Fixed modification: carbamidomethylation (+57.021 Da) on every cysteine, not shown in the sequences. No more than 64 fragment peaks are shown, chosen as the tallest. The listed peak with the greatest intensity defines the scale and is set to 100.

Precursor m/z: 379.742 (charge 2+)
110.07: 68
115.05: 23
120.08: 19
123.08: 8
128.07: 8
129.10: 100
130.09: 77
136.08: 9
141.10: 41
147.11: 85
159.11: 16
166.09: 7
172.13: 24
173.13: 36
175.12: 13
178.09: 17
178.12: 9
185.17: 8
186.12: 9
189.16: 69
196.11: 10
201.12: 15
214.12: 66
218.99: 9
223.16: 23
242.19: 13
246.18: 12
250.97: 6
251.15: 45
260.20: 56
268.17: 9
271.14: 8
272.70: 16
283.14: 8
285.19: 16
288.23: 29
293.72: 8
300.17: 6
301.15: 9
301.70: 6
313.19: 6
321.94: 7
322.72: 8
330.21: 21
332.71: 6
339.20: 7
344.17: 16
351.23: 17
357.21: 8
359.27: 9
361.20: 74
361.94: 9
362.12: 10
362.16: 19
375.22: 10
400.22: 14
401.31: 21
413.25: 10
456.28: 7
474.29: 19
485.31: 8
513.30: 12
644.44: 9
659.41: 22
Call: GVKDVLK
Match probability: 99%
Calculated monoisotopic mass: 757.4698 Da | Explained intensity: 31% | Backbone bonds with an ion: 6 of 6 | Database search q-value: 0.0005 | Protein match: 3'-5' exoribonuclease 1 (ERI1, Q8IV48) | Protein's organism: Homo sapiens | Order not shown by the fragments: none
Ion assignments:
| m/z | ion |
|---|---|
| 129.10 | a2+ |
| 130.09 | y1-NH3+ |
| 147.11 | y1+ |
| 242.19 | y2-H2O+ |
| 260.20 | y2+ |
| 268.17 | b3-NH3+ |
| 285.19 | b3+ |
| 301.70 | y5++ |
| 351.23 | y6++ |
| 359.27 | y3+ |
| 400.22 | b4+ |
| 456.28 | y4-H2O+ |
| 474.29 | y4+ |

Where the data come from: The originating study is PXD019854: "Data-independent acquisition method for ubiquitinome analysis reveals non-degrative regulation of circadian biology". The specimen is from Homo sapiens. Sample details: strain: U2OS; material: cells; treatment: MG132 (proteasome inhibitor); dose: 10 µM; time: 4 h; medium: DMEM with 10% fetal bovine serum; extract: diGly (K-ε-GG) antibody enrichment; fraction: pool P2. Protease for the digest: trypsin. Recorded with HCD fragmentation (instrument: Q Exactive).